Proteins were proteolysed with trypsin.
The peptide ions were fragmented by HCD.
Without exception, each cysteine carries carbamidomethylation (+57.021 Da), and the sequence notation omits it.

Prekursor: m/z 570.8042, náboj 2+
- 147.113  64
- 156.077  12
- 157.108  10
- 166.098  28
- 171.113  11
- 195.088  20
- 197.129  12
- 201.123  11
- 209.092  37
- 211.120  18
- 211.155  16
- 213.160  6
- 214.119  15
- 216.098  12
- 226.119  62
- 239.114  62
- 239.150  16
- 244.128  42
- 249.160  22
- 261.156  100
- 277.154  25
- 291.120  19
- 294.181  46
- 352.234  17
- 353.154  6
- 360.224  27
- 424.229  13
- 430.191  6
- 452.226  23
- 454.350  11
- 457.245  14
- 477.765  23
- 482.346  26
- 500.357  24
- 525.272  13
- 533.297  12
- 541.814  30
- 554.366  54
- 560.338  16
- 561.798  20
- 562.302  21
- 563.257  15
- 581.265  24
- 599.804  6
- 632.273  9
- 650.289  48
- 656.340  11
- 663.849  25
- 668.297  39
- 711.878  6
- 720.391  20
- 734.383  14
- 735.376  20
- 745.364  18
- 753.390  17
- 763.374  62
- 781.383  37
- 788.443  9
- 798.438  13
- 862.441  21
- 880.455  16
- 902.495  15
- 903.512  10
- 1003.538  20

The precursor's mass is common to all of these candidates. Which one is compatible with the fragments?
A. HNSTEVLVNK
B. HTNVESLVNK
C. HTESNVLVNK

Answer: B
The b and y ions that match come to 7 for A, 14 for B and 9 for C.

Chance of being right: 99%
Peak labels: y1+ (147.113) | int(SL) (201.123) | a2+ (211.120) | int(LV) (213.160) | int(NV) (214.119) | int(TN) (216.098) | b2+ (239.114) | y2-NH3+ (244.128) | y2+ (261.156) | b3+ (353.154) | y3+ (360.224) | a4+ (424.229) | int(NVES) (430.191) | b4+ (452.226) | y5+ (560.338) | parent-H2O++ (561.798) | parent-NH3++ (562.302) | b5-H2O+ (563.257) | b5+ (581.265) | b6-H2O+ (650.289) | b6+ (668.297) | a7+ (753.390) | b7-H2O+ (763.374) | b7+ (781.383) | y7+ (788.443) | b8-H2O+ (862.441) | b8+ (880.455) | y8+ (902.495) | y9+ (1003.538)